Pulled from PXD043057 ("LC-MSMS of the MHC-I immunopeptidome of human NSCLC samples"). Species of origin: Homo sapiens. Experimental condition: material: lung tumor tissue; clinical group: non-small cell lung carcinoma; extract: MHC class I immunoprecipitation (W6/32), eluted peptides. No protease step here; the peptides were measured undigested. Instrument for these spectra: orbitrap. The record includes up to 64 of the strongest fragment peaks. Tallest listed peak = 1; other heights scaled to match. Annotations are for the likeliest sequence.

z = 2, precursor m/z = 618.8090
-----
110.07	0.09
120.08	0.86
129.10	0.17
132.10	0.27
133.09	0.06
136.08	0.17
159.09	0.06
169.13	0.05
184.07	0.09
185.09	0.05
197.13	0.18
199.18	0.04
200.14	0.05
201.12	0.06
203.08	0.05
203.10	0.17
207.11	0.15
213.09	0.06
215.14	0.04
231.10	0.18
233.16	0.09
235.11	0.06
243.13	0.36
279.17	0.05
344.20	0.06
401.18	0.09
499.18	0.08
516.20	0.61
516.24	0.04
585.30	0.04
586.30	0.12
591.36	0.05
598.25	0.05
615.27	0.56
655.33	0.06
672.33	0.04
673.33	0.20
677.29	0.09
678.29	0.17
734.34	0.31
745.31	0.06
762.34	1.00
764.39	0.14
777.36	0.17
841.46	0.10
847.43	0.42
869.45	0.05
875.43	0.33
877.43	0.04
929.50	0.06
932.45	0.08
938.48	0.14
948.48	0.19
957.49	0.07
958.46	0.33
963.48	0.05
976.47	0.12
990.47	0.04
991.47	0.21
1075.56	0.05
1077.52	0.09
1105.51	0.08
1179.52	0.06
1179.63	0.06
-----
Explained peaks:
  120.08 imm. F
  132.10 y1
  197.13 internal LT-H2O
  203.10 internal TE-CO
  213.09 internal TE-H2O
  215.14 internal LT
  231.10 internal TE
  243.13 y2-H2O
  401.18 b3
  499.18 b4-NH3
  516.20 b4
  598.25 b5-NH3
  615.27 b5
  734.34 a6
  745.31 b6-NH3
  762.34 b6
  847.43 a7
  875.43 b7
  948.48 a8
  958.46 b8-H2O
  976.47 b8
  1077.52 a9
  1105.51 b9
Rank 1: REDDVFLTEL
Conf.: confident
Theoretical neutral mass: 1235.6034 Da
Mass error: +0.1 ppm
Explained intensity: 65%
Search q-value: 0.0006
Protein match: Rabankyrin-5 (ANKFY1, Q9P2R3)
Protein positions: 129-138